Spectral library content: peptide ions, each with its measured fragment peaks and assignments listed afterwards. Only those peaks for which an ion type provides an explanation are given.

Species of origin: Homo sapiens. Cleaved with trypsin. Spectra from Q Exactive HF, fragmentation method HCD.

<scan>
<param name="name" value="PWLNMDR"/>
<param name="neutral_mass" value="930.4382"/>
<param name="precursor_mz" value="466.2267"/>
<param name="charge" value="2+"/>
<mass>158.092 159.092 175.119 256.144 284.139 535.228 648.313 834.393</mass>
<I>17 33 98 45 35 32 100 66</I>
<label>"y1-NH3" "imm. W" "y1" "a2" "b2" "y4" "y5" "y6"</label>
</scan>
Confidence: fairly high

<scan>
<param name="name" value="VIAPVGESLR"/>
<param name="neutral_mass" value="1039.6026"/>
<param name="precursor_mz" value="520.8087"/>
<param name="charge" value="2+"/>
<mass>175.119 185.165 213.160 379.214 561.299 660.368 757.420 828.457</mass>
<I>50 97 78 64 63 37 100 92</I>
<label>"y1" "a2" "b2" "y7++" "y5" "y6" "y7" "y8"</label>
</scan>
Confidence: high